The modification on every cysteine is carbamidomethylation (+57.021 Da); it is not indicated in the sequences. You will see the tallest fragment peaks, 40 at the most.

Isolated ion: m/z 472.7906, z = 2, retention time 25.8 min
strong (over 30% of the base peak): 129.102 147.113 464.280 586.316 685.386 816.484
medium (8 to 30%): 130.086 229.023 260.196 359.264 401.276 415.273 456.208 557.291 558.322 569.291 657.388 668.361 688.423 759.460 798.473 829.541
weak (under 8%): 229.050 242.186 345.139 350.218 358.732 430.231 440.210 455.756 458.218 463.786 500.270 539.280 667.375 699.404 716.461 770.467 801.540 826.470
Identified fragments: 129.102: y1-H2O; 130.086: y1-NH3; 147.113: y1; 242.186: y2-H2O; 260.196: y2; 345.139: int(GASE); 359.264: y3; 456.208: b5-NH3; 463.786: parent-H2O++; 464.280: parent-NH3++; 558.322: a6; 569.291: b6-NH3; 586.316: b6; 657.388: a7; 667.375: b7-H2O; 668.361: b7-NH3; 685.386: b7; 688.423: y6; 759.460: y7; 798.473: b8; 816.484: y8
Peptide call: KGASEIVLK (very strong, 99%)
Modified residues: none
Molecular formula: C42H77N11O13
Calculated monoisotopic mass: 943.5702 Da
Precursor error: -3.8 ppm
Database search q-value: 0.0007
Measured neutral mass: 943.567 Da
Stretches of unproven order: S4-I6

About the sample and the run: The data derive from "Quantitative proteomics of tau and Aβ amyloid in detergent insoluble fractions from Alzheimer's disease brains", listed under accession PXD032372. Species: Homo sapiens. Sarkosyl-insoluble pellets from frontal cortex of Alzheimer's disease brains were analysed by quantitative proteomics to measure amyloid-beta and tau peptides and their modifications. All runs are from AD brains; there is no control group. Sample details: material: frontal cortex; clinical group: Alzheimer's disease. Digestion of the proteins employed Lys-N. Which instrument and fragmentation? Orbitrap Eclipse and HCD.